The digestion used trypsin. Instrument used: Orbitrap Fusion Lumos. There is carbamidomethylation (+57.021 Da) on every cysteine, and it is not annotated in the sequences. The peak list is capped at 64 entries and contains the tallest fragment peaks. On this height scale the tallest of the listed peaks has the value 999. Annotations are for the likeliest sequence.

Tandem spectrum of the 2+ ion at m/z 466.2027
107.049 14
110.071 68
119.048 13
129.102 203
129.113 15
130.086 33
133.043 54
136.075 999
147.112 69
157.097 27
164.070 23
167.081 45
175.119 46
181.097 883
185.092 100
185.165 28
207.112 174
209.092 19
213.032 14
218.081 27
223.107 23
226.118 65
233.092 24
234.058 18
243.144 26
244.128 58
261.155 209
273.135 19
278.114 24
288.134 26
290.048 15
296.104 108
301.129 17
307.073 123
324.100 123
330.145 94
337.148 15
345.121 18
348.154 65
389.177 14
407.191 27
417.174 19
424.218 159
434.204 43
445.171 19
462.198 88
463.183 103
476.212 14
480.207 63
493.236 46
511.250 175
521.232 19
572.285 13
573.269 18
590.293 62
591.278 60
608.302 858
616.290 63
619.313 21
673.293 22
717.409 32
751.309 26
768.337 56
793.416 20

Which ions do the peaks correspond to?
147.112 = y1 +K | 261.155 = y2 +N | 424.218 = y3 +Y | 511.250 = y4 +S | 608.302 = y5 +P | 768.337 = y6 +C | 324.100 = b2 +YC | 129.102 = y1-18 | 130.086 = y1-17 | 243.144 = y2-18 | 244.128 = y2-17 | 407.191 = y3-17 | 493.236 = y4-18 | 590.293 = y5-18 | 591.278 = y5-17 | 751.309 = y6-17 | 296.104 = a2 | 157.097 = internal-PS-28 | 167.081 = internal-PS-18 | 185.092 = internal-PS | 278.114 = internal-YN | 330.145 = internal-PSY-18 | 345.121 = internal-CPS | 348.154 = internal-PSY | 462.198 = internal-PSYN | 133.043 = Imm-C(cam) | 136.075 = Imm-Y

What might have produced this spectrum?
YCPSYNK [very high, 99%]